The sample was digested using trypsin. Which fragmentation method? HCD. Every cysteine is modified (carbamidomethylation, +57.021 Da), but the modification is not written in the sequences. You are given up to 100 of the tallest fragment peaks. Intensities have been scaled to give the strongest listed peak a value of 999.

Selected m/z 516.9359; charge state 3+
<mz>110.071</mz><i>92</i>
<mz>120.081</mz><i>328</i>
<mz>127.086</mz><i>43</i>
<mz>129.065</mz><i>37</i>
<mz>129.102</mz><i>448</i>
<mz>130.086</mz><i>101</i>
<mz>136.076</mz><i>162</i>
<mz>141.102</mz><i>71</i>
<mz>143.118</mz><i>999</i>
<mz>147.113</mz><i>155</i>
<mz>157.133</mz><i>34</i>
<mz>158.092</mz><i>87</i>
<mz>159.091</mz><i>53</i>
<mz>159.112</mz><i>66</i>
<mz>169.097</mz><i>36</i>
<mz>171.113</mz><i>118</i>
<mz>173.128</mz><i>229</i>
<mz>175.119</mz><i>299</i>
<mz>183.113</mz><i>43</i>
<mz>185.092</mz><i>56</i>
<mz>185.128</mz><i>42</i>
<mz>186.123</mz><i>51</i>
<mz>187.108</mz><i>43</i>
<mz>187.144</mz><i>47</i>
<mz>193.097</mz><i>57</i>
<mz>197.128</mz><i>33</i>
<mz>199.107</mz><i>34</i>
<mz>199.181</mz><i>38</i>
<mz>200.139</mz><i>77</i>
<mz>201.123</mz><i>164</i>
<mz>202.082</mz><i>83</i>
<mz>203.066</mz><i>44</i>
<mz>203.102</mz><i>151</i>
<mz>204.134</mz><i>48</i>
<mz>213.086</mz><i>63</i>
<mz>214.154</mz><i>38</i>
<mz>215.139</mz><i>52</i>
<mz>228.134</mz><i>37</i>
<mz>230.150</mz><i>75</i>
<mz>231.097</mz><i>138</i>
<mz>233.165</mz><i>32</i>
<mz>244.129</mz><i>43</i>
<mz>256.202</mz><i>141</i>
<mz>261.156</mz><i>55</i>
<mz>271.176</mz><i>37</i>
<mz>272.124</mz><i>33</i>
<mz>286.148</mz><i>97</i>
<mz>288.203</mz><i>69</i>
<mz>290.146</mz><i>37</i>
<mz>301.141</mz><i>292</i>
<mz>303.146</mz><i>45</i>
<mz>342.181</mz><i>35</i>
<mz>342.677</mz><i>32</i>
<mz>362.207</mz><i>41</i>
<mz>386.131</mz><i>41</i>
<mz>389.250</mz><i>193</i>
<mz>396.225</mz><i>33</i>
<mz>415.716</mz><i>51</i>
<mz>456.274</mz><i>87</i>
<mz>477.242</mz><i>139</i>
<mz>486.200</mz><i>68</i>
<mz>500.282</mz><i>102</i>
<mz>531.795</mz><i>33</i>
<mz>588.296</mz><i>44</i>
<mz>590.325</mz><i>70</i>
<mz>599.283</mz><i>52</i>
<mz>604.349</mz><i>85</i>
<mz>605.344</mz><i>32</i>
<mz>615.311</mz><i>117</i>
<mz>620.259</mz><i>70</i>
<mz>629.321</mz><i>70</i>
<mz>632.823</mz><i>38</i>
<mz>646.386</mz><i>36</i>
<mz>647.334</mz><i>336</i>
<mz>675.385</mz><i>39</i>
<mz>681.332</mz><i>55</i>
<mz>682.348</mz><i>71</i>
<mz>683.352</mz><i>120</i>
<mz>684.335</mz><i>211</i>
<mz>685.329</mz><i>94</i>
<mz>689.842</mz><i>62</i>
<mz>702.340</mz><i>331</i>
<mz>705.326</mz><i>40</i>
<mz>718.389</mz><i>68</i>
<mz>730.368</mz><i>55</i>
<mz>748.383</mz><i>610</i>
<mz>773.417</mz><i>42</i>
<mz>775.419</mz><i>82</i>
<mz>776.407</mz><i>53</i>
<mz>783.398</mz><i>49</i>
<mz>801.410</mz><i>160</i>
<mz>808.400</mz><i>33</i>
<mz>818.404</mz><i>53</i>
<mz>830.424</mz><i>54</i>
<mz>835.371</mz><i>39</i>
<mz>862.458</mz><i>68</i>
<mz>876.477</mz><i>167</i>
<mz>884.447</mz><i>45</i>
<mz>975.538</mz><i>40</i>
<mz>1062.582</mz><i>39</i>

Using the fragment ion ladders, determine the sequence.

The precursor's neutral mass is 1547.786 Da, given m/z 516.9359 and charge 3+.

Series: y; read from: C-terminus; start: water plus a proton (19.018):
y1 175.119: +156.101 = R
y2 288.203: +113.084 = L/I
y3 389.250: +101.047 = T
y5 647.334: +258.084 = a mass that would fit E + E
y6 748.383: +101.049 = T
How far from the last y ion to MH+? 800.41 = an unresolved gap

With a proton (1.007) as the starting point, the b ladder from the N-terminus reads:
b2 186.123: +185.116 = maybe G + K; order not shown
b(n) 500.282: +314.159 = maybe K + W; order not shown
b(n) 615.311: +115.029 = D
b(n) 702.340: +87.029 = S
b(n) 801.410: +99.070 = V

That gives [gap 185.116][gap 314.159]DSVT[gap 258.084]TLR; these steps do not settle the rest. Leu and Ile weigh the same, so both are written L.

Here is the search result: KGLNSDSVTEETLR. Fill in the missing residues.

KG weighs 185.116, for the gap of 185.116.
LNS weighs 314.159, for the gap of 314.159.
EE weighs 258.085, for the gap of 258.084.
The peptide's calculated mass is 1547.779 Da.

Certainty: high
Annotated peaks:
ion	m/z
y6	748.383
y5	647.334
b7	702.340
y1	175.119
b7-H2O	684.335
y3	389.250
b8	801.410
b6	615.311
b5	500.282
y1-NH3	158.092
b3-H2O(2+)	141.102
y5-H2O	629.321
y2	288.203
y6-H2O	730.368
y7-NH3	830.424
b2	186.123
y7-NH3(2+)	415.716
b8-H2O	783.398
b9-H2O	884.447
a8	773.417
y2-NH3	271.176
b2-NH3	169.097
b4-NH3	396.225